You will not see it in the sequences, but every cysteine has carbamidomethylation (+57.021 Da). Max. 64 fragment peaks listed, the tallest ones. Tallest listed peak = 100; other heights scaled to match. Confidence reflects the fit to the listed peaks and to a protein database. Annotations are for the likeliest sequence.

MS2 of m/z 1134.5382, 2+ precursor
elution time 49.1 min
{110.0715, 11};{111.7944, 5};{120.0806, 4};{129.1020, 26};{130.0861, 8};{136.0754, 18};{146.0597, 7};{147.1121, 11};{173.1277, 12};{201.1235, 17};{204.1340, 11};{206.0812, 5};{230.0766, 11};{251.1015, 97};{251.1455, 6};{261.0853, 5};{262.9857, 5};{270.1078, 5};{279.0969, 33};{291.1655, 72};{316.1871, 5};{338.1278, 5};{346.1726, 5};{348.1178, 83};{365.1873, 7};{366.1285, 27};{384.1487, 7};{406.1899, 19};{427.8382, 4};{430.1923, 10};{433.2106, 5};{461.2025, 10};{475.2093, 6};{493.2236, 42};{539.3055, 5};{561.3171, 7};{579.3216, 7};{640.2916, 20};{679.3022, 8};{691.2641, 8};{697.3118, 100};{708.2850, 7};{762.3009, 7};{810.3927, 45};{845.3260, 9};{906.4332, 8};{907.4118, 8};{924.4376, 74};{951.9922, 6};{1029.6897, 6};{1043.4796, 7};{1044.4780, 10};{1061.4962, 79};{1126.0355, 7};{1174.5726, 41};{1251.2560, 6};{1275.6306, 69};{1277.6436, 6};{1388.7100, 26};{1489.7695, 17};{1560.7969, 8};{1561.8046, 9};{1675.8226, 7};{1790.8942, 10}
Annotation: 110.0715 (immonium H) | 120.0806 (immonium F) | 129.1020 (y1-H2O) | 130.0861 (y1-NH3) | 136.0754 (immonium Y) | 147.1121 (y1) | 173.1277 (int SL-CO) | 201.1235 (int SL) | 204.1340 (y2) | 230.0766 (int ND) | 251.1015 (a2) | 261.0853 (b2-H2O) | 279.0969 (b2) | 291.1655 (y3) | 316.1871 (int TIT) | 348.1178 (b3-H2O) | 366.1285 (b3) | 406.1899 (y4) | 430.1923 (int SLND) | 461.2025 (b4-H2O) | 475.2093 (y5-H2O) | 493.2236 (y5) | 640.2916 (y6) | 679.3022 (y7-H2O) | 697.3118 (y7) | 708.2850 (b6) | 810.3927 (y8) | 906.4332 (y9-H2O) | 907.4118 (y9-NH3) | 924.4376 (y9) | 1043.4796 (y10-H2O) | 1044.4780 (y10-NH3) | 1061.4962 (y10) | 1126.0355 (precursor-NH3++) | 1174.5726 (y11) | 1275.6306 (y12) | 1388.7100 (y13) | 1489.7695 (y14) | 1560.7969 (y15) | 1561.8046 (y15 isotope) | 1675.8226 (y16)
Shortlist: {"N[Deamidated]YSLNDATITLHNIGFSDSGK": "99%"}
Molecular formula: C98H150N26O36
Theoretical neutral mass: 2267.0706 Da
Mass error: -3.9 ppm
Bonds covered: 18 of 20
From protein: Nectin-3 (NECTIN3, Q9NQS3)
Location: 125-145

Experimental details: Species: Homo sapiens. The digestion used trypsin. Spectra were acquired by HCD fragmentation.